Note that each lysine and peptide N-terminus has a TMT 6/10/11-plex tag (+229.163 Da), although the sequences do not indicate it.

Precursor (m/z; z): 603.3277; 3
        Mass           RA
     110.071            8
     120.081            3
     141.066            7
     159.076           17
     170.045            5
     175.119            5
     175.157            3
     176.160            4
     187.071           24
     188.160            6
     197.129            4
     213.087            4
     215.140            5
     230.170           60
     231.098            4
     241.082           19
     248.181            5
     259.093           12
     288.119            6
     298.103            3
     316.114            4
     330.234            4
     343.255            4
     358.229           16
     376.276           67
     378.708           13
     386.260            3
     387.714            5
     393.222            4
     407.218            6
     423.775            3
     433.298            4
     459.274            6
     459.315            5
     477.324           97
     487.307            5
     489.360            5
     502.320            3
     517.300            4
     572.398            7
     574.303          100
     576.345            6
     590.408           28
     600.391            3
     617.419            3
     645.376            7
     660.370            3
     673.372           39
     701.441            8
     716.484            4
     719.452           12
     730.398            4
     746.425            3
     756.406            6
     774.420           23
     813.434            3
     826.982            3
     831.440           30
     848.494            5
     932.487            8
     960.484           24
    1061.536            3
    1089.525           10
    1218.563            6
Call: QTDVTGEEELTK, probability 0.99
Mods: only the fixed ones | Molecular formula: C71[13C]8H132N16[15N]2O29 | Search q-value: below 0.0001 | Protein: Mediator of DNA damage checkpoint protein 1 (MDC1, Q14676) | Protein positions: 843-854 | Measured neutral mass: 1806.961 Da | Order not fixed by the main ion series: none
Peak annotations: [(141.07, "internal TG-H2O"), (159.08, "internal TG"), (187.07, "internal GE"), (197.13, "internal LT-H2O"), (215.14, "internal LT"), (230.17, "intact tag"), (231.10, "internal EE-CO"), (241.08, "internal EE-H2O"), (259.09, "internal EE"), (288.12, "internal TGE"), (298.10, "internal GEE-H2O"), (316.11, "internal GEE"), (330.23, "a1"), (358.23, "b1"), (376.28, "y1"), (459.27, "b2"), (459.32, "y2-H2O"), (477.32, "y2"), (572.40, "y3-H2O"), (574.30, "b3"), (590.41, "y3"), (645.38, "a4"), (673.37, "b4"), (701.44, "y4-H2O"), (719.45, "y4"), (746.43, "a5"), (756.41, "b5-H2O"), (774.42, "b5"), (813.43, "b6-H2O"), (831.44, "b6"), (848.49, "y5"), (932.49, "a7"), (960.48, "b7"), (1061.54, "a8"), (1089.53, "b8"), (1218.56, "b9")]

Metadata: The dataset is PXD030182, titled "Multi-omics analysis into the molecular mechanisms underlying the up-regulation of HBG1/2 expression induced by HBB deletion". The sample comes from Homo sapiens. Sample conditions: strain: HUDEP2; material: cells; mixed conditions: wild type and HBB knockout. Enzymatic digestion was performed using trypsin. MS instrument: LTQ Orbitrap | fragmentation: HCD.